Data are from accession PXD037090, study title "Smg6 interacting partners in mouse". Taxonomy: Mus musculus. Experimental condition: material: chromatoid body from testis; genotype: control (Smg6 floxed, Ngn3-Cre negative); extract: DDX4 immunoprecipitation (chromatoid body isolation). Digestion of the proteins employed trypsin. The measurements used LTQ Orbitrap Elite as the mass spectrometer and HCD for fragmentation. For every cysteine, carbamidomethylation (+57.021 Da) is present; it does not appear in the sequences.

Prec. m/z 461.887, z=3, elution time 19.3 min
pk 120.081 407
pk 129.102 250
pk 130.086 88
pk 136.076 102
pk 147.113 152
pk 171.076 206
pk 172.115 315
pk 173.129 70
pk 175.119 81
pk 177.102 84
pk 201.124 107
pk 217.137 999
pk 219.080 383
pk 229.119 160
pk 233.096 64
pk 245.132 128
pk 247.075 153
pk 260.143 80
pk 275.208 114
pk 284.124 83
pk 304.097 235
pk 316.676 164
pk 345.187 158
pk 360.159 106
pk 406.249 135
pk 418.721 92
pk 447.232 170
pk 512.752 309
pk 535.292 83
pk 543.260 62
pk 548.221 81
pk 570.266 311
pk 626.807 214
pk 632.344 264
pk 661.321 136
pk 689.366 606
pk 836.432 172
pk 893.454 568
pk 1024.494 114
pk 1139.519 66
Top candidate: MLDMGFGPEMKK (99%)
Mods: none; Molecular formula: C60H98N14O17S3; Theoretical neutral mass: 1382.6397 Da; Matched intensity: 86%; Bonds covered: 11 of 11; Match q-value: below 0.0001; Taxon: Mus musculus; Residues the ladder does not order: none
Labelled peaks: F immonium = 120.081 | y1-H2O+ = 129.102 | y1-NH3+ = 130.086 | y1+ = 147.113 | internal-LD-CO = 201.124 | a2+ = 217.137 | internal-DM-CO = 219.080 | internal-LD = 229.119 | b2+ = 245.132 | internal-DM = 247.075 | internal-MK = 260.143 | y2+ = 275.208 | internal-GPE = 284.124 | internal-DMG = 304.097 | y5++ = 316.676 | y6++ = 345.187 | b3+ = 360.159 | y3+ = 406.249 | y7++ = 418.721 | y8++ = 447.232 | y9++ = 512.752 | y4+ = 535.292 | b5+ = 548.221 | y10++ = 570.266 | y11++ = 626.807 | y5+ = 632.344 | y6+ = 689.366 | y7+ = 836.432 | y8+ = 893.454 | y9+ = 1024.494 | y10+ = 1139.519